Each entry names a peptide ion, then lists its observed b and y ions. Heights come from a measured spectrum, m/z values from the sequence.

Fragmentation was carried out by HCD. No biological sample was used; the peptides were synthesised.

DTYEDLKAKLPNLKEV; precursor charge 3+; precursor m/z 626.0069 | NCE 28
- 118.0863|126 "y1"
- 217.0819|586 "b2"
- 247.1288|75 "y2"
- 350.2054|630 "y6++"
- 375.2238|156 "y3"
- 380.1452|54 "b3"
- 406.7475|171 "y7++"
- 470.7949|29 "y8++"
- 488.3079|56 "y4"
- 506.3135|60 "y9++"
- 509.1878|72 "b4"
- 532.7666|33 "b9++"
- 570.3610|142 "y10++"
- 589.3086|343 "b10++"
- 602.3508|76 "y5"
- 624.2148|86 "b5"
- 626.9030|250 "y11++"
- 637.8350|22 "b11++"
- 684.4165|389 "y12++"
- 694.8564|21 "b12++"
- 699.4036|830 "y6"
- 737.2988|44 "b6"
- 748.9377|648 "y13++"
- 751.3985|67 "b13++"
- 812.4876|135 "y7"
- 815.4460|210 "b14++"
- 830.4694|1000 "y14++"
- 879.9673|92 "b15++"
- 880.9933|37 "y15++"
- 936.4309|62 "b8"
- 940.5826|34 "y8"
- 1011.6197|60 "y9"
- 1064.5259|99 "b9"
- 1139.7147|16 "y10"
- 1177.6100|69 "b10"

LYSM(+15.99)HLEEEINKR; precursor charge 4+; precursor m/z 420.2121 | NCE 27
- 175.1190|71 "y1"
- 209.1321|23 "y3++"
- 265.6741|96 "y4++"
- 277.1547|53 "b2"
- 303.2139|47 "y2"
- 324.6441|9 "b5++"
- 330.1954|86 "y5++"
- 344.1891|3 "y8+++"
- 389.8754|159 "y9+++"
- 394.7167|68 "y6++"
- 417.2568|281 "y3"
- 438.8872|95 "y10+++"
- 459.2380|79 "y7++"
- 467.8979|907 "y11+++"
- 515.7800|198 "y8++"
- 522.2523|1000 "y12+++"
- 530.3409|153 "y4"
- 574.7501|7 "b9++"
- 584.3094|557 "y9++"
- 648.2810|28 "b5"
- 657.8271|121 "y10++"
- 659.3835|86 "y5"
- 701.3432|253 "y11++"
- 788.4261|82 "y6"
- 917.4687|71 "y7"
- 1019.4503|5 "b8"
- 1030.5527|34 "y8"
- 1148.4928|3 "b9"
- 1167.6117|5 "y9"

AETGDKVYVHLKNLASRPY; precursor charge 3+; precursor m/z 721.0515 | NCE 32
- 182.0812|30 "y1"
- 201.0870|664 "b2"
- 279.1339|288 "y2"
- 302.1347|87 "b3"
- 359.1561|14 "b4"
- 435.2350|39 "y3"
- 474.1831|55 "b5"
- 474.7667|224 "y8++"
- 522.2671|144 "y4"
- 531.3087|111 "y9++"
- 550.7722|384 "b10++"
- 593.3042|489 "y5"
- 599.8382|301 "y10++"
- 602.2780|44 "b6"
- 607.3142|110 "b11++"
- 649.3724|124 "y11++"
- 671.3617|181 "b12++"
- 701.3464|140 "b7"
- 706.3882|390 "y6"
- 728.3832|75 "b13++"
- 730.9041|241 "y12++"
- 780.4383|221 "y13++"
- 784.9252|36 "b14++"
- 820.4312|1000 "y7"
- 820.4437|1000 "b15++"
- 844.4858|146 "y14++"
- 864.4098|93 "b8"
- 901.9992|71 "y15++"
- 930.5099|205 "y16++"
- 942.0103|17 "b17++"
- 948.5261|645 "y8"
- 963.4782|297 "b9"
- 981.0338|305 "y17++"
- 1045.5551|28 "y18++"
- 1061.6102|256 "y9"
- 1100.5371|100 "b10"
- 1198.6691|168 "y10"
- 1213.6212|44 "b11"
- 1297.7375|60 "y11"
- 1460.8009|51 "y12"
- 1559.8693|14 "y13"

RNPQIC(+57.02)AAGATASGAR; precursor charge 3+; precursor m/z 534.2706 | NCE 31
- 175.1190|61 "y1"
- 246.1561|9 "y2"
- 248.6350|115 "b4++"
- 271.1513|92 "b2"
- 281.6508|17 "y6++"
- 303.1775|88 "y3"
- 305.1770|104 "b5++"
- 385.1923|143 "b6++"
- 390.2096|272 "y4"
- 420.7109|147 "b7++"
- 456.2294|113 "b8++"
- 461.2467|332 "y5"
- 484.7402|103 "b9++"
- 496.2627|471 "b4"
- 520.2587|33 "b10++"
- 562.2944|506 "y6"
- 609.3467|462 "b5"
- 633.3315|216 "y7"
- 690.3529|1000 "y8"
- 761.3900|479 "y9"
- 769.3774|167 "b6"
- 832.4272|285 "y10"
- 840.4145|313 "b7"
- 911.4516|107 "b8"
- 968.4731|125 "b9"
- 992.4578|139 "y11"
- 1039.5101|51 "b10"

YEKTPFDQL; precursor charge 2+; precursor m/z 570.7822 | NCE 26
- 132.1019|215 "y1"
- 260.1605|176 "y2"
- 293.1132|817 "b2"
- 375.1874|89 "y3"
- 383.6921|19 "b6++"
- 421.2082|162 "b3"
- 441.2056|387 "b7++"
- 505.2349|440 "b8++"
- 522.2559|515 "y4"
- 619.3086|497 "y5"
- 720.3563|222 "y6"
- 766.3770|313 "b6"
- 848.4512|1000 "y7"
- 881.4039|486 "b7"
- 977.4938|293 "y8"
- 1009.4625|292 "b8"

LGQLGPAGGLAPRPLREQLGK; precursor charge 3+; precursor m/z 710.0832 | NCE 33
- 147.1128|13 "y1"
- 171.1128|72 "b2"
- 204.1343|11 "y2"
- 299.1714|375 "b3"
- 317.2183|7 "y3"
- 412.2554|28 "b4"
- 445.2769|5 "y4"
- 469.2769|26 "b5"
- 597.3593|17 "y10++"
- 632.8779|21 "y11++"
- 637.3668|11 "b7"
- 689.4199|7 "y12++"
- 717.9306|27 "y13++"
- 746.4413|114 "y14++"
- 751.4097|7 "b9"
- 781.9599|53 "y15++"
- 830.4863|536 "y16++"
- 842.4863|7 "b17++"
- 858.9970|1000 "y17++"
- 906.5156|6 "b18++"
- 915.5391|352 "y18++"
- 940.5574|11 "y8"
- 979.5684|23 "y19++"
- 1008.0791|64 "y20++"

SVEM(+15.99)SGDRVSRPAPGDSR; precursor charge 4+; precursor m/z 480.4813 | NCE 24
- 187.1077|88 "b2"
- 262.1510|75 "y2"
- 316.1503|6 "b3"
- 399.8864|4 "y11+++"
- 428.2252|3 "y8++"
- 434.1994|14 "y4"
- 438.2287|2 "y12+++"
- 457.2359|12 "y13+++"
- 463.1857|2 "b4"
- 471.7412|11 "y9++"
- 486.2466|34 "y14+++"
- 531.2521|3 "y5"
- 535.2584|77 "y15+++"
- 553.2581|7 "b16+++"
- 578.2726|1000 "y16+++"
- 599.3260|4 "y11++"
- 602.2892|2 "y6"
- 611.2953|33 "y17+++"
- 699.3420|5 "y7"

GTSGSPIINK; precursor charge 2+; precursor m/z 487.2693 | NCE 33
- 147.1128|380 "y1"
- 159.0764|335 "b2"
- 261.1557|641 "y2"
- 292.6920|248 "y5++"
- 303.1299|13 "b4"
- 336.2080|39 "y6++"
- 374.2398|490 "y3"
- 390.1619|22 "b5"
- 458.7585|27 "y9++"
- 487.3239|65 "y4"
- 584.3766|1000 "y5"
- 671.4086|209 "y6"
- 728.4301|356 "y7"
- 815.4622|718 "y8"

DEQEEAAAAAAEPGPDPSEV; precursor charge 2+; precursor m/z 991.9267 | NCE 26
- 245.0768|22 "b2"
- 373.1354|35 "b3"
- 431.2137|135 "y4"
- 502.1780|36 "b4"
- 631.2206|25 "b5"
- 643.2933|57 "y6"
- 700.3148|32 "y7"
- 702.2577|72 "b6"
- 773.2948|150 "b7"
- 797.3676|1000 "y8"
- 844.3319|180 "b8"
- 915.3690|240 "b9"
- 926.4102|140 "y9"
- 986.4061|109 "b10"
- 997.4473|66 "y10"
- 1057.4432|75 "b11"
- 1068.4844|88 "y11"
- 1139.5215|67 "y12"
- 1186.4858|41 "b12"
- 1210.5586|29 "y13"

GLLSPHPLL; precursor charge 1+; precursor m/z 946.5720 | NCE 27
- 342.2387|300 "y3"
- 479.2976|153 "y4"
- 576.3504|622 "y5"
- 605.3406|1000 "b6"
- 663.3824|115 "y6"
- 815.4774|272 "b8"

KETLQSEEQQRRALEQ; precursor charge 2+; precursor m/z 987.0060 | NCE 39
- 147.0764|466 "y1"
- 258.1448|170 "b2"
- 359.1925|174 "b3"
- 472.2766|123 "b4"
- 579.3047|135 "y9++"
- 616.3413|209 "y5"
- 757.3895|125 "b12++"
- 807.9133|145 "y13++"
- 849.4501|205 "b14++"
- 858.4372|301 "y14++"
- 913.9714|342 "b15++"
- 922.9585|1000 "y15++"
- 945.4524|118 "b8"

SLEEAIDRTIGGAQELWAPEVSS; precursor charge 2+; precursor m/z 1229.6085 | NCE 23
- 193.0819|5 "y2"
- 201.1234|5 "b2"
- 292.1503|27 "y3"
- 330.1660|4 "b3"
- 421.1929|6 "y4"
- 459.2086|6 "b4"
- 518.2457|1000 "y5"
- 530.2457|17 "b5"
- 589.2828|471 "y6"
- 643.3297|7 "b6"
- 721.3677|7 "b14++"
- 758.3567|6 "b7"
- 775.3621|104 "y7"
- 785.8890|40 "b15++"
- 842.4310|43 "b16++"
- 888.4462|27 "y8"
- 914.4578|33 "b8"
- 935.4707|49 "b17++"
- 970.9893|86 "b18++"
- 1000.5078|2 "y19++"
- 1015.5055|21 "b9"
- 1017.4888|12 "y9"
- 1019.5156|11 "b19++"
- 1084.0370|13 "b20++"
- 1128.5895|130 "b10"
- 1133.5712|18 "b21++"
- 1145.5474|18 "y10"
- 1177.0872|6 "b22++"
- 1185.6110|56 "b11"
- 1216.5845|4 "y11"
- 1242.6324|20 "b12"
- 1273.6060|8 "y12"
- 1313.6696|63 "b13"
- 1330.6273|27 "y13"
- 1441.7281|38 "b14"
- 1443.7114|10 "y14"
- 1570.7708|41 "b15"
- 1683.8549|101 "b16"
- 1700.8602|4 "y16"
- 1815.8872|5 "y17"
- 1869.9341|137 "b17"
- 1928.9712|3 "y18"
- 1940.9712|197 "b18"

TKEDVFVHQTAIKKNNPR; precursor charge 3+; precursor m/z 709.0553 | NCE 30
- 175.1190|251 "y1"
- 230.1499|251 "b2"
- 272.1717|81 "y2"
- 359.1925|107 "b3"
- 628.3525|126 "y5"
- 653.8705|260 "y11++"
- 703.4048|304 "y12++"
- 720.3563|100 "b6"
- 756.4475|127 "y6"
- 776.9390|368 "y13++"
- 826.4732|206 "y14++"
- 883.9866|347 "y15++"
- 948.5079|1000 "y16++"
- 1041.6163|181 "y9"
- 1169.6749|88 "y10"

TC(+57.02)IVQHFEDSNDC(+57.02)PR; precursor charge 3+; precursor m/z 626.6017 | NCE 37
- 175.1190|164 "y1"
- 262.0856|775 "b2"
- 272.1717|209 "y2"
- 274.1183|169 "y4++"
- 375.1697|99 "b3"
- 432.2024|766 "y3"
- 474.2381|30 "b4"
- 547.2293|185 "y4"
- 638.7542|540 "y10++"
- 661.2722|158 "y5"
- 748.3043|604 "y6"
- 752.3177|116 "y12++"
- 808.8597|81 "y13++"
- 863.3312|519 "y7"
- 992.3738|707 "y8"
- 1139.4423|1000 "y9"
- 1276.5011|385 "y10"
- 1404.5597|42 "y11"